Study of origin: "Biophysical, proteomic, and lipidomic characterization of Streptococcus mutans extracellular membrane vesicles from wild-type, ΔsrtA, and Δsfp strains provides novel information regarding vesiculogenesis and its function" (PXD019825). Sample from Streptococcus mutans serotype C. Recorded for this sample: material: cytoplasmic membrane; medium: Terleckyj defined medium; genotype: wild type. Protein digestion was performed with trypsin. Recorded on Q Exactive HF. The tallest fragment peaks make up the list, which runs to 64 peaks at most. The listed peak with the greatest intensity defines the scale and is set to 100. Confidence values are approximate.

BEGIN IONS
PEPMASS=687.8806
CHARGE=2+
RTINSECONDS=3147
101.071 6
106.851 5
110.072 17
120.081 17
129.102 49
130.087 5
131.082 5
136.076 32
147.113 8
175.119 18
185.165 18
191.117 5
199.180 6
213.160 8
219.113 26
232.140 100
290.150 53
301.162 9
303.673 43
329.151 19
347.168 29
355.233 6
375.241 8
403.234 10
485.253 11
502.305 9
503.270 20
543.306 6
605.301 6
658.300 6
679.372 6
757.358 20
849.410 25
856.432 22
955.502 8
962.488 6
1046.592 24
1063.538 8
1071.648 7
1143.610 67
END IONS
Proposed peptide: FAALVVVGDRN[Deamidated]GR (confidence 0.99)
Mods: deamidation on N11 | Mass error: +3.7 ppm | Explained intensity: 60% | Protein's organism: Streptococcus mutans | Precursor neutral mass: 1373.747 Da | Order taken from the database: F1-A2, V6-D9
Ion assignments:
120.08 imm. F
175.12 y(1)
185.17 LV-CO internal
191.12 a(2)
213.16 LV internal
219.11 b(2)
232.14 y(2)
290.15 b(3)
347.17 y(3)
355.23 AALV internal
375.24 a(4)
403.23 b(4)
502.31 b(5)
503.27 y(4)
543.31 y(10)++
757.36 y(7)-NH3
856.43 y(8)-NH3
955.50 y(9)-NH3
1143.61 b(11)